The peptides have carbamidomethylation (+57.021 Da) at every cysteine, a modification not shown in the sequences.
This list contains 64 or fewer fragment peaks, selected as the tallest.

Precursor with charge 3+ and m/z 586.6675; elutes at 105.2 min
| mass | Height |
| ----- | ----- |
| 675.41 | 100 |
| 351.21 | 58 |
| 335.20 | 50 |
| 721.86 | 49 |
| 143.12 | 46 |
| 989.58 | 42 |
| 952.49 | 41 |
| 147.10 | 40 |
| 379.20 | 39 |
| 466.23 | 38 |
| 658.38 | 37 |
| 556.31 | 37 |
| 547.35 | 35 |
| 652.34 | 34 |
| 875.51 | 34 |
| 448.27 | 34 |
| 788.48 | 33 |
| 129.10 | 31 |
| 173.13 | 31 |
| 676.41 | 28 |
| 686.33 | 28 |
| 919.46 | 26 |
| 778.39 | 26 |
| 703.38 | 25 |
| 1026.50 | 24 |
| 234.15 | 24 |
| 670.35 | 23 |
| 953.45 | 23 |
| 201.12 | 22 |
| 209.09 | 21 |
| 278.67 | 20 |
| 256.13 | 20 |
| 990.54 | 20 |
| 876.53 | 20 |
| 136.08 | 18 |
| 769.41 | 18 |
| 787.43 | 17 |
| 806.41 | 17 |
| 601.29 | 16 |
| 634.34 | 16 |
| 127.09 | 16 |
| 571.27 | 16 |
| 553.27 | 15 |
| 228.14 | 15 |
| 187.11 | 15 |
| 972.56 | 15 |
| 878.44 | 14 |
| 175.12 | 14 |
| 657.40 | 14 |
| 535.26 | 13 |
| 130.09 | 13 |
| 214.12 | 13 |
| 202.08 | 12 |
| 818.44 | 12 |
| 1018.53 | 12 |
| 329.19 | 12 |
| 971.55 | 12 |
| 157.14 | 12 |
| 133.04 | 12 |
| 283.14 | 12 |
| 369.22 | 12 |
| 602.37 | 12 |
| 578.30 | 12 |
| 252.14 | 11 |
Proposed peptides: {"EPAVSSVVNSIQVLTSK": "near certain"}
PTMs: none
Error: +13.4 ppm
Share of listed intensity explained: 55%
Bond coverage: 10 of 16
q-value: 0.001
Protein match: Ribosome-binding protein 1 (RRBP1, Q9P2E9)
Residues: 150-166
Observed mass: 1756.981 Da
Labelled peaks: y6 675.41, y3 335.20, y9 989.58, b10-H2O 952.49, b4-H2O 379.20, b5-H2O 466.23, y6-NH3 658.38, y5 547.35, b7-H2O 652.34, y8 875.51, y4 448.27, y7 788.48, y1-H2O 129.10, internal SI-CO 173.13, y2 234.15, b7 670.35, b10-NH3 953.45, internal SI 201.12, b2-H2O 209.09, b8 769.41, b6 571.27, b6-H2O 553.27, internal QV 228.14, internal VS 187.11, y9-NH3 972.56, y6-H2O 657.40, y1-NH3 130.09, internal VN 214.12, internal NS 202.08, y6-H2O++ 329.19, y9-H2O 971.55

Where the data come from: Biological source: Homo sapiens. Recorded for this sample: strain: HK-2; material: cells. Proteolysis: trypsin. These are HCD spectra acquired on Q Exactive.